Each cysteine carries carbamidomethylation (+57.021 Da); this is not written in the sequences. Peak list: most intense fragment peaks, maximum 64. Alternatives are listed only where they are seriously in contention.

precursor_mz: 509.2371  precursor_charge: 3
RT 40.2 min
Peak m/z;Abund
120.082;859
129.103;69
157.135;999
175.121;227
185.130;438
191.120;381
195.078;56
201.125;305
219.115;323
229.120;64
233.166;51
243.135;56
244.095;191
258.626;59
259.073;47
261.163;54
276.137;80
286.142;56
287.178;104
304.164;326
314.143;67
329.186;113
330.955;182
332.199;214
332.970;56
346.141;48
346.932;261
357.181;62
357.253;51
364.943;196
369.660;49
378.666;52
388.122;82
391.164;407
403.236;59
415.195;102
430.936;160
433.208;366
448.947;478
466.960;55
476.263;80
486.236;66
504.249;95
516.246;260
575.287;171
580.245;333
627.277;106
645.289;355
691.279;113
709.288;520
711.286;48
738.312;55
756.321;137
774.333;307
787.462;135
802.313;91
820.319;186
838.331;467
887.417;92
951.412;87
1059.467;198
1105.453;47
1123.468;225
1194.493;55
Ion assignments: {"imm. F": 120.082, "a2": 157.135, "y1": 175.121, "b2": 185.130, "internal FA-28": 191.120, "internal DI-28": 201.125, "internal FA": 219.115, "internal DI": 229.120, "internal LF-28": 233.166, "internal IE": 243.135, "internal AGD": 244.095, "internal LF": 261.163, "internal FAG": 276.137, "internal GDI": 286.142, "y2": 304.164, "b3": 332.199, "y5-18^2": 346.141, "internal AGDI": 357.181, "internal FAGD": 391.164, "b4": 403.236, "y3-18": 415.195, "y3": 433.208, "y4-64": 516.246, "b6": 575.287, "y4": 580.245, "y5-64": 645.289, "y5-18": 691.279, "y5": 709.288, "y6-64": 774.333, "y6-18": 820.319, "y6": 838.331, "y7-64": 887.417, "y7": 951.412, "y9-64": 1059.467, "y9-18": 1105.453, "y9": 1123.468, "y10": 1194.493}
Proposed sequence: ALFAGDIEEM[+15.9949]EER [0.99]
Monoisotopic mass: 1524.6766 Da
Explained intensity: 75%
Cleavages seen: 10 of 12
Protein: Zinc phosphodiesterase ELAC protein 2 (ELAC2, Q9BQ52)
Protein positions: 769-781
Precursor neutral mass: 1524.689 Da

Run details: The sample is from Homo sapiens. Enzyme: trypsin. The technique used to fragment the peptides was HCD.